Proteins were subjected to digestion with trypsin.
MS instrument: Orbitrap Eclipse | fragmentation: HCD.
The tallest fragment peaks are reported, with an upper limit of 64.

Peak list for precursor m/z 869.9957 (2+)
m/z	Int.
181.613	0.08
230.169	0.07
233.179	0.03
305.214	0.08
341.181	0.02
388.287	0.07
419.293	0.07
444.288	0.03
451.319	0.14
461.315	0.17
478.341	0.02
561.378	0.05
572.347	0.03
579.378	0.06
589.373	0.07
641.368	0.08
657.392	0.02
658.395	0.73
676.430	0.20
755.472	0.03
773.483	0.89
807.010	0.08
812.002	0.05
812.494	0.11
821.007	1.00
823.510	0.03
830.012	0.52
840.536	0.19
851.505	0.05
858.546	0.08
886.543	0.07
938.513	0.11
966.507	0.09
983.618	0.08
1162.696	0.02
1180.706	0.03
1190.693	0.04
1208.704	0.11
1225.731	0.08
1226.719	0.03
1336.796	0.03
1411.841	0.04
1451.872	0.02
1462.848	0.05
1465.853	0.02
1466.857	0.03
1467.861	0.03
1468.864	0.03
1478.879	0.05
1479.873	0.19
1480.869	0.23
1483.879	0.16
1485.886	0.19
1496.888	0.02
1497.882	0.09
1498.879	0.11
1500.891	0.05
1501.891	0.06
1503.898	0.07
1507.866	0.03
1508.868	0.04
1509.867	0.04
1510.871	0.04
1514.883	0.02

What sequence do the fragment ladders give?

Given a precursor m/z of 869.9957 and a charge of 2+, the neutral mass equals 1737.977 Da.

y series from the C-terminal end, starting value H2O + H+ (19.018):
y1 451.319: +432.301 = K(+304.21)
y2 579.378: +128.059 = Q
y3 676.430: +97.052 = P
y4 773.483: +97.053 = P
y6 983.618: +210.135 = a mass that would fit L/I + P
From the last y ion to the whole peptide (MH+): 755.37 = a gap that this step does not resolve

b ladder, starting at 1.007 for a proton, read from the N-terminus:
b1 461.315: +460.308 = R with the terminal +304.21
b2 589.373: +128.058 = Q
b? 966.507: +377.134 = a gap that this step does not resolve

b 589.373 plus y 983.618 differs from the neutral mass plus two protons by 167.00 = S(+79.97)

What the steps support is [TMTpro]-RQS[Phospho][gap 210.135]PPQK[TMTpro]; they leave the rest open.

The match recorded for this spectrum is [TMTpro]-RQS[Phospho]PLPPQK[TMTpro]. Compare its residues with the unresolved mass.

PL weighs 210.137, for the gap of 210.135.
Calculated mass 1737.979 Da; observed 1737.977 Da.

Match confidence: 99%
Annotated peaks: 305.214 (cleaved tag), 451.319 (y1), 461.315 (b1), 561.378 (a2), 572.347 (b2-NH3), 579.378 (y2), 589.373 (b2), 658.395 (b3-H3PO4), 676.430 (y3), 755.472 (y4-H2O), 773.483 (y4), 821.007 (precursor-H3PO4++), 938.513 (a5), 966.507 (b5), 983.618 (y6), 1180.706 (y8-H3PO4), 1190.693 (b8-H3PO4)